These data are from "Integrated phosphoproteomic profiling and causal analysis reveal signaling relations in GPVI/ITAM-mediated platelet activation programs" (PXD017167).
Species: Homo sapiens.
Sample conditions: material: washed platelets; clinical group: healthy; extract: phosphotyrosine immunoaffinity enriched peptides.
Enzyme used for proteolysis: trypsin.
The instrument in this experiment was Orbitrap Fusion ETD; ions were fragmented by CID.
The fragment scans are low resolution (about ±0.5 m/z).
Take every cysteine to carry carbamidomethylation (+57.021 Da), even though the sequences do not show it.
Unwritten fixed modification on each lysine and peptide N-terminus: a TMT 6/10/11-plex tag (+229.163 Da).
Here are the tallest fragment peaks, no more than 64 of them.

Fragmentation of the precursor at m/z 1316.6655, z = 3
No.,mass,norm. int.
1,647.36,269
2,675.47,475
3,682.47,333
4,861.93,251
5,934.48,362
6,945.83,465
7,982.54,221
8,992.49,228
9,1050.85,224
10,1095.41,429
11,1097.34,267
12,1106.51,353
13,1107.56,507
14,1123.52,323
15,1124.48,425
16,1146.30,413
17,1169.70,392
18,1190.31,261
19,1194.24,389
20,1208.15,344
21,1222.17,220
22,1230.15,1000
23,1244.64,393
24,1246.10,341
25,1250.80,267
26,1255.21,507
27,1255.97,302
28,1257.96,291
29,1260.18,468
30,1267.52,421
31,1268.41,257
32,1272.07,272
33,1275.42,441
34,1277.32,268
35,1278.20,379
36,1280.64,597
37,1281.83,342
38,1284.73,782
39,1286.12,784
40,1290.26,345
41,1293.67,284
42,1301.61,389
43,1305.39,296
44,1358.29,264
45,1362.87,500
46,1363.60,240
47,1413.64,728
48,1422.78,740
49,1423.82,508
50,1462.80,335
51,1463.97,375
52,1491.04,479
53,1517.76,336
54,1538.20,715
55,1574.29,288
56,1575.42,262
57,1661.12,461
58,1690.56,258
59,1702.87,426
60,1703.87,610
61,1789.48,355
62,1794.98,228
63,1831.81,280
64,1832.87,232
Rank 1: SSENSQEDQEVVVVKEPDEGELEEEWLK
Est. probability: 0.90
Formula: C162[13C]12H274N37[15N]3O63 | Precursor error: -0.8 ppm | Explained intensity: 19% | Neutral mass: 3946.975 Da
Peak labels:
mz,ion
647.36,b4+
675.47,y3+
1095.41,y14++
1106.51,b8+
1123.52,b16++
1194.24,y16++
1293.67,y18++
1363.60,b10+
1462.80,b11+
1463.97,b11+ iso1
1491.04,y10+
1702.87,y12+
1831.81,y13+
1832.87,y13+ iso1